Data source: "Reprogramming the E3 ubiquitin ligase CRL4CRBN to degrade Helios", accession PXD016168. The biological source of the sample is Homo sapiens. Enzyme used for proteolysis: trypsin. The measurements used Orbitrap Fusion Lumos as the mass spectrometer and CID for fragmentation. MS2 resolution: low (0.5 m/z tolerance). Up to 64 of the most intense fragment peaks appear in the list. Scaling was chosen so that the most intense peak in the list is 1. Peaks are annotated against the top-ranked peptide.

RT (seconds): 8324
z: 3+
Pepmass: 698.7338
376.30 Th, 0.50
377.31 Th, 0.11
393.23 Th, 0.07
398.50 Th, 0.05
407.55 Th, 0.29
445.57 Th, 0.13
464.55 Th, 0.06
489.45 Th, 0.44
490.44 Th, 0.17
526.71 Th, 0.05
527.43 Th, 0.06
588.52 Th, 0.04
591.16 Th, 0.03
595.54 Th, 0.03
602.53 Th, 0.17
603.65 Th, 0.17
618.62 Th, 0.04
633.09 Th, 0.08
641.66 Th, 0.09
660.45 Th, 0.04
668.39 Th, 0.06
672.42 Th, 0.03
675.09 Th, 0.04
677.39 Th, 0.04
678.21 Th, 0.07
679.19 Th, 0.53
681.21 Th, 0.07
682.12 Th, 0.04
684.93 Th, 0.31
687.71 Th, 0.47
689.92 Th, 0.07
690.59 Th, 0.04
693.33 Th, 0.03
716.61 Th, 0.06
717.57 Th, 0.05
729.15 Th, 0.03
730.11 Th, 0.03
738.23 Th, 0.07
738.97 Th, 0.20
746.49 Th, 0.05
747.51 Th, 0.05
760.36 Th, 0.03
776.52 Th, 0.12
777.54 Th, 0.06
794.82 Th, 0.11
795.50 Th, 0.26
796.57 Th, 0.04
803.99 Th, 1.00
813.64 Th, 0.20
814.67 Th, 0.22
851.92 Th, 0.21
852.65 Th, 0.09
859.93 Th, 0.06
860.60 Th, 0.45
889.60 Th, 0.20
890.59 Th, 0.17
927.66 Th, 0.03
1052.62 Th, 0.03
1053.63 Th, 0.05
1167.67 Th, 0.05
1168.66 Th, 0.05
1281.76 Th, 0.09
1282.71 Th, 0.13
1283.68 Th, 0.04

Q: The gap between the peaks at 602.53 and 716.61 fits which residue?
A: Gap 114.08: asparagine (N), residue mass 114.04.

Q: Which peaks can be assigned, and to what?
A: 376.30 y1 | 489.45 y2 | 602.53 y3 | 716.61 y4 | 813.64 y5 | 407.55 y5^2 | 927.66 y6 | 603.65 y8^2 | 738.97 y11^2 | 776.52 b6 | 889.60 b7 | 445.57 b7^2 | 1052.62 b8 | 1167.67 b9 | 1281.76 b10 | 641.66 b10^2 | 689.92 b11^2 | 377.31 y1+i | 490.44 y2+i | 777.54 b6+i

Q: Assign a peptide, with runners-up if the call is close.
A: [TMT6plex]-ITSSSAIYDNPNLIK[TMT6plex], probability 99%

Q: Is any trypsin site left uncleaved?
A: Missed cleavages: none.

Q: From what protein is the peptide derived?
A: mRNA-decapping enzyme 1B (DCP1B, Q8IZD4), residues 184 to 198.